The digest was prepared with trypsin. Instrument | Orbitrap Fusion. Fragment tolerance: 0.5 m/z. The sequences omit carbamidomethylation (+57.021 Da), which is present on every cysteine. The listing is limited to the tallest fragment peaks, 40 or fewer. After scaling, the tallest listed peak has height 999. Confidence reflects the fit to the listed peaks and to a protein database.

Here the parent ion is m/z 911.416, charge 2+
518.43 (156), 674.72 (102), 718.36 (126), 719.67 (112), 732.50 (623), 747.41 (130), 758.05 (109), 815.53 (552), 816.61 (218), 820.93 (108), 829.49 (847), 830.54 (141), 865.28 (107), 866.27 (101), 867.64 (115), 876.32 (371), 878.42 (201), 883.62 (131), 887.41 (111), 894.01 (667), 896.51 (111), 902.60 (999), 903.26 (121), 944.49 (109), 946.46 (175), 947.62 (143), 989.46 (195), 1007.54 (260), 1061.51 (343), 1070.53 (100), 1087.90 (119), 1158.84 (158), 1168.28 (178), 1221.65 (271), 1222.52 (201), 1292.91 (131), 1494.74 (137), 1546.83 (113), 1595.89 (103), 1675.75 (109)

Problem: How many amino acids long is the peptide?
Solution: Its length is 16 residues.

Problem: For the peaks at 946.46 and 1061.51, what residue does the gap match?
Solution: Observed difference: 115.05. Matching residue: aspartate (D). Residue mass: 115.03.

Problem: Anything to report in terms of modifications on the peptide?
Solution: None to report.

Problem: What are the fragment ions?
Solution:
* 518.43 = y4
* 718.36 = y6
* 815.53 = y7
* 946.46 = y8
* 1061.51 = y9
* 1221.65 = y10
* 1494.74 = y13
* 1595.89 = y14
* 876.32 = b8
* 1007.54 = b9
* 1546.83 = b14
* 1675.75 = b15
* 989.46 = b9-H2O
* 902.60 = prec-H2O(2+)
* 816.61 = y7 iso1
* 1222.52 = y10 iso1

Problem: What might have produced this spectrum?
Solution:
1) ILTDSACDMPAEELEK (99%)

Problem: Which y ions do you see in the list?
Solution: y4, y6, y7, y8, y9, y10, y13 and y14.

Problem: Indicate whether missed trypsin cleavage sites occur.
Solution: No site was missed.

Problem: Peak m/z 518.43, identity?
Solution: At m/z 518.43 the ion is y4, which denotes the last 4 residues (ELEK), charge 1+.

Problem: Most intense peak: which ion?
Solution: Assignment for m/z 902.60: prec-H2O(2+), i.e. the whole peptide after loss of water.